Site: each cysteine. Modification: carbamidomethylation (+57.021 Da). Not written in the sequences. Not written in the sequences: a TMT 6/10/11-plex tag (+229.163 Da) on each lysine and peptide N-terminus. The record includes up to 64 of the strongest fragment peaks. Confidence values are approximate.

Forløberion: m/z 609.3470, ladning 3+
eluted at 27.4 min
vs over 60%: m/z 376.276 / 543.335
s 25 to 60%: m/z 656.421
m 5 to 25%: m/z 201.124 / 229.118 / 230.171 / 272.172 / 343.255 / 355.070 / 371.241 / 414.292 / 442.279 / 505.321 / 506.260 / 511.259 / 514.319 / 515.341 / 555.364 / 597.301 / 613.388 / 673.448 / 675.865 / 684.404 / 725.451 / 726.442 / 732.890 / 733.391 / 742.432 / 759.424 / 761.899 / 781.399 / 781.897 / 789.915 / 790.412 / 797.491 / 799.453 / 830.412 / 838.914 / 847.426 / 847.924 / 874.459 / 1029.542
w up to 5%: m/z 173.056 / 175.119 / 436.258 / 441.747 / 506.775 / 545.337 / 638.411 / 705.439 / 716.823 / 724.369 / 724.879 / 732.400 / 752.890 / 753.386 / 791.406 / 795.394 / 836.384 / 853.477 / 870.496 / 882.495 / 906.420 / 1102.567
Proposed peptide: NVAVEGTELEIAVPR
Chance of being right: 0.99
Competing matches: none
Bonds covered: 11 of 14
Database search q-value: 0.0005
Protein: Oxidation resistance protein 1 (CHLRE_10g439550v5, A0A2K3DAE8)
Location: 257-271
Organism: Chlamydomonas reinhardtii
Neutral mass: 1825.019 Da
Fragment ions: {"y1": 175.119, "tag ion": 230.171, "y2": 272.172, "y3": 371.241, "y4": 442.279, "b3": 514.319, "y5": 555.364, "b4": 613.388, "y6": 684.404, "b5": 742.432, "y7": 797.491, "b6": 799.453, "b7-H2O": 882.495, "b8": 1029.542}

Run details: The sample was taken from Chlamydomonas reinhardtii. Sample details: material: extracellular vesicles from culture medium. Proteolytic enzyme: trypsin. Instrument and fragmentation method: Orbitrap Fusion, HCD.